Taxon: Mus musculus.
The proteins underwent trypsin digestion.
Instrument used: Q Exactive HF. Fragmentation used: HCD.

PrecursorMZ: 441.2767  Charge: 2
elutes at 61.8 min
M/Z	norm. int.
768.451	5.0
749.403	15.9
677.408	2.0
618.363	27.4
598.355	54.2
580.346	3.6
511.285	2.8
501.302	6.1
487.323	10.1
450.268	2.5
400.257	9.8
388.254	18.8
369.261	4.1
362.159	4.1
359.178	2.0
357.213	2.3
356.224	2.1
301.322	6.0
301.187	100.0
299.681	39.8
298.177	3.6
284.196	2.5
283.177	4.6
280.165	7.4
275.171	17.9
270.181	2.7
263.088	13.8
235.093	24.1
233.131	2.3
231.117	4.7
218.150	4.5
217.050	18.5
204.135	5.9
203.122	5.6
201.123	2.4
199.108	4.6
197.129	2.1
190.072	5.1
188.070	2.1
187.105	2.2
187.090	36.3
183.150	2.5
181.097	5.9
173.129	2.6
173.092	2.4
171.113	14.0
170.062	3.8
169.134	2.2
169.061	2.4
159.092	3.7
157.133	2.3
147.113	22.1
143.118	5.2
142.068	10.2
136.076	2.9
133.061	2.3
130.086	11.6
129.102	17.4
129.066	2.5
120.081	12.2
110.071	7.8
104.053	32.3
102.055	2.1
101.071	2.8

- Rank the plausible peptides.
  LGIPTVPGK, 99%

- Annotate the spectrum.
  301.187: y3, 598.355: y6, 299.681: y6 2+, 147.113: y1, 129.102: y1-H2O, 171.113: b2, 130.086: y1-NH3, 400.257: y4, 280.165: int(PTV-H2O), 501.302: y5, 181.097: int(PT-H2O), 204.135: y2, 143.118: a2, 199.108: int(PT), 283.177: y3-H2O, 580.346: y6-H2O, 298.177: int(PTV), 173.129: int(TV-CO), 284.196: b3, 201.123: int(TV), 169.134: int(VP-CO), 187.105: y2-NH3, 197.129: int(VP), 356.224: y7 2+
Likely co-fragmented peptide: MMMVLGAK/2 at m/z 440.73, with 218.150: y2, 263.088: b2, 275.171: y3, 388.254: y4, 487.323: y5, 618.363: y6, 749.403: y7